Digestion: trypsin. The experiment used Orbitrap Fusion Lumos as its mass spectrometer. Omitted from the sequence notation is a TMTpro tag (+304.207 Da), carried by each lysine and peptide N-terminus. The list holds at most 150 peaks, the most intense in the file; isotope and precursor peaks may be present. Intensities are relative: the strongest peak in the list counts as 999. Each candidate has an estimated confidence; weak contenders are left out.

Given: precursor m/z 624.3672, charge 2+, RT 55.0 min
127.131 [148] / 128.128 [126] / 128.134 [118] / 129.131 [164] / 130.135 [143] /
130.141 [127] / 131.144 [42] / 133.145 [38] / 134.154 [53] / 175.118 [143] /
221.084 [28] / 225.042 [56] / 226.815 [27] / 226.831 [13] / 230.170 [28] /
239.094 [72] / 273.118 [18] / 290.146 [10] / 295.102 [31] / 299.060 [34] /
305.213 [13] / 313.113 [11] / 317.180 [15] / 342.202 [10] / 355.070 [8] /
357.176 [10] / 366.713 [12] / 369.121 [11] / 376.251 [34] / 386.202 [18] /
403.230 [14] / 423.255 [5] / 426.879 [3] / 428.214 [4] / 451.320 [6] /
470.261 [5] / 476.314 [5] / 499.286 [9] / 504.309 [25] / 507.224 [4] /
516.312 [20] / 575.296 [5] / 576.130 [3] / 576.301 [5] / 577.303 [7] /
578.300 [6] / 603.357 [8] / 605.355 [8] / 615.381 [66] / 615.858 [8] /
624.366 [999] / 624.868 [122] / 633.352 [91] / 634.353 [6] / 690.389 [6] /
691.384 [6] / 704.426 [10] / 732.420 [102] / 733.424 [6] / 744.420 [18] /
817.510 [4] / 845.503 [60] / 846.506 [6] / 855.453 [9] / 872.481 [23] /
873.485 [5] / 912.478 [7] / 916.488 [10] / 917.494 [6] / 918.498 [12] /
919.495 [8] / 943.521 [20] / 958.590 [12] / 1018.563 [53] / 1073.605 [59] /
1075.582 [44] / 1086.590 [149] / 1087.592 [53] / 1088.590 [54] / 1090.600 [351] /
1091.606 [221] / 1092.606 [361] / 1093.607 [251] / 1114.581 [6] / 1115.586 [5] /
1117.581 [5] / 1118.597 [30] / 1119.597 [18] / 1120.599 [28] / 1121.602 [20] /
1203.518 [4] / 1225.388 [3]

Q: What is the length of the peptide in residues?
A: Number of residues: 8.

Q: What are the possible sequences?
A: AQEVLLDR
Chance of being right: 99%
Also possible: -

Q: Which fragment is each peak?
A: 175.118 (y_1), 290.146 (y_2), 403.230 (y_3), 516.312 (y_4), 615.381 (y_5), 744.420 (y_6), 872.481 (y_7), 376.251 (b_1), 504.309 (b_2), 633.352 (b_3), 732.420 (b_4), 845.503 (b_5), 958.590 (b_6), 1073.605 (b_7), 273.118 (y_2-NH3), 386.202 (y_3-NH3), 499.286 (y_4-NH3), 855.453 (y_7-NH3), 476.314 (a_2), 605.355 (a_3), 704.426 (a_4), 817.510 (a_5), 615.858 (p-NH3²⁺), 624.366 (p²⁺), 342.202 (int(EVL)), 357.176 (int(QEV)), 470.261 (int(QEVL)), 305.213 (whole tag), 127.131 (reporter), 128.128 (reporter), 128.134 (reporter), 129.131 (reporter), 130.135 (reporter), 130.141 (reporter), 131.144 (reporter), 133.145 (reporter), 134.154 (reporter), 624.868 (p²⁺ 13C), 634.353 (b_3 13C), 733.424 (b_4 13C), 846.506 (b_5 13C), 873.485 (y_7 13C)

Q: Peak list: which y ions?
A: y1, y2, y3, y4, y5, y6 and y7.